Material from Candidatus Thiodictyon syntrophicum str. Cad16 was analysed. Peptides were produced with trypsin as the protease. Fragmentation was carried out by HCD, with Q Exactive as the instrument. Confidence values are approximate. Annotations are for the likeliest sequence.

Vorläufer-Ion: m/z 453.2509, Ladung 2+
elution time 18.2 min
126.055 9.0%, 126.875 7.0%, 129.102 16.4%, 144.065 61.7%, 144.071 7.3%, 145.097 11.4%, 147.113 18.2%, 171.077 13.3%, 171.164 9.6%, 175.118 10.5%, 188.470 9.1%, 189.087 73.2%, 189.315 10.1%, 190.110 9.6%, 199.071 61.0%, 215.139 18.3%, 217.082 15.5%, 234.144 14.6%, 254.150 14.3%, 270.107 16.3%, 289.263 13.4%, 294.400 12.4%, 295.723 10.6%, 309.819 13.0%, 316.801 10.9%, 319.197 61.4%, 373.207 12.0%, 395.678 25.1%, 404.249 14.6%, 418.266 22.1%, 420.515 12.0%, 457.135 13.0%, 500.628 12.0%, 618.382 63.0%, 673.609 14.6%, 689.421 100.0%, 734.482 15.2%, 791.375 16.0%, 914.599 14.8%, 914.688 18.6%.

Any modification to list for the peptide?
None to report.

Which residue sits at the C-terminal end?
It is lysine (K).

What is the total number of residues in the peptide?
Residues: 9.

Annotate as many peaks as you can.
ion	m/z
y1	147.113
y3	319.197
y4	418.266
y6	618.382
y7	689.421
b2	217.082
y1-H2O	129.102
b2-H2O	199.071
b3-H2O	270.107
a2	189.087
int. TATV	373.207

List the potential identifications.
{"DTATVVTAK": 0.99}

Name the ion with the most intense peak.
m/z: 689.421 | Ion: y7 | Description: the last 7 residues (ATVVTAK), charge 1+

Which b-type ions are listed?
b2.

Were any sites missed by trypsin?
No, none.